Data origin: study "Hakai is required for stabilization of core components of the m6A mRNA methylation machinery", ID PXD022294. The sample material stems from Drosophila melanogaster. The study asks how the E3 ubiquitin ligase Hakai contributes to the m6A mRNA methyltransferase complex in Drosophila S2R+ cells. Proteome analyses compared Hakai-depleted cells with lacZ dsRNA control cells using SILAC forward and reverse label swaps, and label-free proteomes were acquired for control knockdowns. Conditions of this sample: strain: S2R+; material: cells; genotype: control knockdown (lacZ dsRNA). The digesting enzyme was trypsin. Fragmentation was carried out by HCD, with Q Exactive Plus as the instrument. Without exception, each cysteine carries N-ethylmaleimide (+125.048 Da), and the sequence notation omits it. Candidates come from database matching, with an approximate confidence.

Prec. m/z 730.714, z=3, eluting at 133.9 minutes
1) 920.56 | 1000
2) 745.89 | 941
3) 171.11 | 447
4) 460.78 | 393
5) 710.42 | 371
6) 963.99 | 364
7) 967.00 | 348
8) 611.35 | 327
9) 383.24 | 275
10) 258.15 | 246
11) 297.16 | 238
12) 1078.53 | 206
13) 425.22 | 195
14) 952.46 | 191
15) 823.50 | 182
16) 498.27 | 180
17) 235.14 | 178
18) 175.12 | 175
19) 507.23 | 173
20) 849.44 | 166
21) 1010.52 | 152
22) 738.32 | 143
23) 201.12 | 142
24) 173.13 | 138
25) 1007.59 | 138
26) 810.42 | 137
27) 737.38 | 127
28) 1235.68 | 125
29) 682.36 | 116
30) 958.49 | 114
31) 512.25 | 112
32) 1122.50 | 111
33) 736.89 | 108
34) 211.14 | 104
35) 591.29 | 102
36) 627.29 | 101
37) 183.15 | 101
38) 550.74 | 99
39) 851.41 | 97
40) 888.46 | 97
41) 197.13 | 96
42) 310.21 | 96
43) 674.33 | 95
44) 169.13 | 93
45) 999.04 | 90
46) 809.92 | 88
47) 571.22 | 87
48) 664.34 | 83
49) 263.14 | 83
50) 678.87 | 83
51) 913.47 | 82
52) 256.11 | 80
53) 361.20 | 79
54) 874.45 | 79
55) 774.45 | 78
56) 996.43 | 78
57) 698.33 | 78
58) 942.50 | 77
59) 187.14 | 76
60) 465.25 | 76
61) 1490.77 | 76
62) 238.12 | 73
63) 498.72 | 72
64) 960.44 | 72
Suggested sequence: GLSPAQQW(+15.99)ANNSPLVLDHVK
Confidence: 0.65
Not ruled out: other, 0.35
Assigned peaks:
383.24,y3
498.27,y4
611.35,y5
710.42,y6
823.50,y7
920.56,y8
460.78,y8(2+)
1007.59,y9
1235.68,y11
967.00,y17(2+)
1010.52,y18(2+)
171.11,b2
258.15,b3
682.36,b7
1490.77,y13-H2O
745.89,y13-H2O(2+)
809.92,y14-H2O(2+)
810.42,y14-NH3(2+)
874.45,y15-NH3(2+)
958.49,y17-NH3(2+)
664.34,b7-H2O
173.13,LS-CO internal
183.15,PL-CO internal
201.12,LS internal
211.14,PL internal
297.16,PAQ internal
310.21,PLV internal
425.22,PAQQ internal
465.25,VLDH internal
627.29,PAQQW(+15.99) internal
698.33,PAQQW(+15.99)A internal